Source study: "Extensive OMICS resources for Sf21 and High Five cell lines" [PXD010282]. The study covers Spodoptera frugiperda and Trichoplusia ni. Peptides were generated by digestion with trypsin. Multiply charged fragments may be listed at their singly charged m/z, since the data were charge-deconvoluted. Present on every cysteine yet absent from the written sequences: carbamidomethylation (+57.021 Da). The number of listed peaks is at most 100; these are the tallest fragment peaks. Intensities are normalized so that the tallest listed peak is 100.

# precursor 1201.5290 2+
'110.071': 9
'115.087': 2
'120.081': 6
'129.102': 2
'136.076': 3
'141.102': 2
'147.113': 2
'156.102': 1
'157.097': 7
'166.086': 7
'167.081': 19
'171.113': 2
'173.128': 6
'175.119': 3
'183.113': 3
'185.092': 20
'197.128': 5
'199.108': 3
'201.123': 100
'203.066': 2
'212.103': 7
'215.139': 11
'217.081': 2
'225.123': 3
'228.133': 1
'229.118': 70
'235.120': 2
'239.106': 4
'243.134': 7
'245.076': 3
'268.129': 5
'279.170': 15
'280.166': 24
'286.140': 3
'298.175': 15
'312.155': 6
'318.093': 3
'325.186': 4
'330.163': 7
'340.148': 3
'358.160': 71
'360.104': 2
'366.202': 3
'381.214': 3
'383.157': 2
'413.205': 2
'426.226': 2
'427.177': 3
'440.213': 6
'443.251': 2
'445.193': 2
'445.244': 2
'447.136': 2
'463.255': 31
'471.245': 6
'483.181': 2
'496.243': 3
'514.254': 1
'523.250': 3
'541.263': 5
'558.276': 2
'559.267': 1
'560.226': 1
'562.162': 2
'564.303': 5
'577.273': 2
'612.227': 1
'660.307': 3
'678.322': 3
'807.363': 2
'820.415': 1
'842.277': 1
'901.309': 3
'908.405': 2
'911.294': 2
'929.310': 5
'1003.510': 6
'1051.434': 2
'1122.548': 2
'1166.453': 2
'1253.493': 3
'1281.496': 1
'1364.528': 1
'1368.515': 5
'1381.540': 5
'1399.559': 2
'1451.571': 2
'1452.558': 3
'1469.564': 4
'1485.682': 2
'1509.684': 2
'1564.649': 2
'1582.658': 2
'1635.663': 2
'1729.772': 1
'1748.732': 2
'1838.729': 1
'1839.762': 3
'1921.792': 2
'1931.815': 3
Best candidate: DIEISDDEDETHPNIDTPSLF
ID confidence: 99%
Molecular formula: C102H152N24O43 | Matched intensity: 80% | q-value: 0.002 | Observed mass: 2401.043 Da
Peak annotations:
201.123 a2
358.160 b3
229.118 b2
463.255 y4
280.166 int PSL-H2O
185.092 int PS
167.081 int PS-H2O
298.175 int PSL
279.170 y2
215.139 int IE-CO
110.071 Imm-H
157.097 int PS-CO
243.134 int IE
212.103 int PN
330.163 a3
166.086 y1
440.213 int PNID
471.245 b4
120.081 Imm-F
1003.510 y9
268.129 int TPS-H2O
1381.540 b12-H2O
564.303 y5
541.263 int PNIDT
325.186 int PNI
199.108 int TP
340.148 b3-H2O
318.093 int SDD
366.202 y3
225.123 int IE-H2O
245.076 int DE
1931.815 y17
286.140 int TPS
235.120 int HP
445.193 int EISD
203.066 int SD
1921.792 b17-H2O
445.244 y4-H2O
360.104 int DDE
443.251 a4
1399.559 b12
171.113 int TP-CO
447.136 int SDDE
1122.548 y10-H2O
217.081 int DT
1485.682 y13
558.276 b5
483.181 int DETH
228.133 int NI